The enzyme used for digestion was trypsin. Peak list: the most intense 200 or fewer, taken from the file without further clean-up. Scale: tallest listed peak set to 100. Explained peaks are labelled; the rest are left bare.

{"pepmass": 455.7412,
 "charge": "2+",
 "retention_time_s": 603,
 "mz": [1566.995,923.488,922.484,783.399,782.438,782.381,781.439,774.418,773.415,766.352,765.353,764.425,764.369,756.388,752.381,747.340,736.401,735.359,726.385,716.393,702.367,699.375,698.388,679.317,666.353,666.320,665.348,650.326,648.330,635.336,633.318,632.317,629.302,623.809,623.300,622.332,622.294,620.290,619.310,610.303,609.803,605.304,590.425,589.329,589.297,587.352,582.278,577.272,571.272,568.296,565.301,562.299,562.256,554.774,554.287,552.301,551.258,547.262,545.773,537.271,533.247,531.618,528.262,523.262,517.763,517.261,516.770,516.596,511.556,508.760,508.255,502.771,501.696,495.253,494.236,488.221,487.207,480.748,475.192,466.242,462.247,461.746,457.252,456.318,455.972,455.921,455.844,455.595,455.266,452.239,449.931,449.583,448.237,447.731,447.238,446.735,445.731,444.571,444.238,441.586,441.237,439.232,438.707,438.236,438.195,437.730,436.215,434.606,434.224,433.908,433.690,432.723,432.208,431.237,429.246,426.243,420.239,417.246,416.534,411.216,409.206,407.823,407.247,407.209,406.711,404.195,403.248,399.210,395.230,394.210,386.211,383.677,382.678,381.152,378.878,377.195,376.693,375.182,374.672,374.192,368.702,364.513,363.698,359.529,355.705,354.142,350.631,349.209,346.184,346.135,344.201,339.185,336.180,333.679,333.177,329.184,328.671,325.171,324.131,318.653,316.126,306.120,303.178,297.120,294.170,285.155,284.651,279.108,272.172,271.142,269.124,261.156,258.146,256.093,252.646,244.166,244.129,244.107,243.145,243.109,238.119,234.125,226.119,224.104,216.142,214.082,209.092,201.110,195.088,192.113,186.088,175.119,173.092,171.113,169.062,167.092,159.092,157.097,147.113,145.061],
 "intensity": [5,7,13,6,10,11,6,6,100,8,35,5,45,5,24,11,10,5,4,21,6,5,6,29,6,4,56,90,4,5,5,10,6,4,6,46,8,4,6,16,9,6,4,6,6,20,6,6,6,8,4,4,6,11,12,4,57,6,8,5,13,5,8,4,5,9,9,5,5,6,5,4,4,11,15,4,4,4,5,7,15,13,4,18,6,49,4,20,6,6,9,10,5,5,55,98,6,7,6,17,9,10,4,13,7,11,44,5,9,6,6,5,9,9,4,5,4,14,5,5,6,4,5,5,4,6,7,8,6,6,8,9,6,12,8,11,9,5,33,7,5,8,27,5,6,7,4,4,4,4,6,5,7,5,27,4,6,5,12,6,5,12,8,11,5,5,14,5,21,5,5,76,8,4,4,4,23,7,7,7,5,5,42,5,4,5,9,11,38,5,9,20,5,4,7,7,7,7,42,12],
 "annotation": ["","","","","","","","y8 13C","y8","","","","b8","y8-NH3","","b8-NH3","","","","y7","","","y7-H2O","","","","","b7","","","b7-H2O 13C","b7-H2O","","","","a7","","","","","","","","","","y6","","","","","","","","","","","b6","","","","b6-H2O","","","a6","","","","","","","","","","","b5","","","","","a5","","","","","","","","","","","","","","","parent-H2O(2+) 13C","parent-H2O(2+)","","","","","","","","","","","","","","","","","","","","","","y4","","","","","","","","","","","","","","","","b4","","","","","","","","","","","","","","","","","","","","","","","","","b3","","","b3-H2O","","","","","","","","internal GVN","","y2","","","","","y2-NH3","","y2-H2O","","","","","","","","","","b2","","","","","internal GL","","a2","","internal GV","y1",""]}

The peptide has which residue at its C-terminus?
Lysine, i.e. K.

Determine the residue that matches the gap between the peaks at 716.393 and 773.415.
The peaks are 57.022 apart, matching glycine (G) with residue mass 57.021.

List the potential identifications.
HGEGLGVNK
Match probability: 99%
Could also be: none close

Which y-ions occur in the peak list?
y1, y2, y4, y6, y7 and y8.

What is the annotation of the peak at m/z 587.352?
The peak at m/z 587.352 is assigned to y6, which represents the last 6 residues (GLGVNK), charge 1+.

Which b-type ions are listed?
b2, b3, b4, b5, b6, b7 and b8.

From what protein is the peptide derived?
G-patch domain-containing protein (TGME49_214820, A0A125YSV9), residues 311 to 319.